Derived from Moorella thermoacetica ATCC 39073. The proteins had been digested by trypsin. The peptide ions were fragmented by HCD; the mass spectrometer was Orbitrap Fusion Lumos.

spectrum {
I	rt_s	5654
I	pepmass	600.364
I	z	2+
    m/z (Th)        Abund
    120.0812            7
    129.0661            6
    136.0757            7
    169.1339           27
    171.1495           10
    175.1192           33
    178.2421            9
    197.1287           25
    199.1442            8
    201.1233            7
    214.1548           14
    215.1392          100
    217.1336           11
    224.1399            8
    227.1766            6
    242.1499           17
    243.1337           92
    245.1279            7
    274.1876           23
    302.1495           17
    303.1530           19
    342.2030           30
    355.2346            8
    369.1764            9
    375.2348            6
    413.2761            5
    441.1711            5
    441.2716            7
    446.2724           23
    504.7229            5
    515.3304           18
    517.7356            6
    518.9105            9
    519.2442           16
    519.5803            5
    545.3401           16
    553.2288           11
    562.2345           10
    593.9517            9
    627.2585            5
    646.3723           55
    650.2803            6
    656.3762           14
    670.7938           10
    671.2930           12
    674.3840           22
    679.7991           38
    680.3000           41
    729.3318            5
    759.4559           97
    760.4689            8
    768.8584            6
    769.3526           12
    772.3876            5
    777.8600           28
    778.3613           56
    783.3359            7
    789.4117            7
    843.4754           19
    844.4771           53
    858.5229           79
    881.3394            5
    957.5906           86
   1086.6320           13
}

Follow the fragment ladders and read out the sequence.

The precursor is at m/z 600.364, its charge is 2+, and its neutral mass is 1198.713 Da.

The y series goes from the C-terminus, and its starting value is water plus a proton (19.018):
y1 175.1192: +156.1014 = R
y2 274.1876: +99.0684 = V
y4 515.3304: +241.1428 = a gap that could be L/I + Q
y5 646.3723: +131.0419 = M
y6 759.4559: +113.0836 = L/I
y7 858.5229: +99.0670 = V
y8 957.5906: +99.0677 = V
y9 1086.6320: +129.0414 = E
The last y ion falls 113.09 short of MH+, which corresponds to L/I

b ions: N-terminus first, starting mass one proton (1.007):
b2 243.1337: +242.1264 = a gap that could be E + L/I, or K + N
b3 342.2030: +99.0693 = V
b4 441.2716: +99.0686 = V

What the steps support is LEVVLM{241.1428}VR; they leave the rest open. L stands for leucine or isoleucine, which have the same mass.

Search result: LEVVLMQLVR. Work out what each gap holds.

241.1428 = QL (calculated 241.143)
Total: 1198.711 Da calculated, 1198.713 Da from the precursor.

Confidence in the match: almost certain
Peak labels:
175.1192 → y1
274.1876 → y2
515.3304 → y4
646.3723 → y5
759.4559 → y6
858.5229 → y7
957.5906 → y8
1086.6320 → y9
243.1337 → b2
342.2030 → b3
441.2716 → b4
215.1392 → a2
413.2761 → a4
171.1495 → int(VV-CO)
199.1442 → int(VV)
214.1548 → int(QL-CO)
242.1499 → int(QL)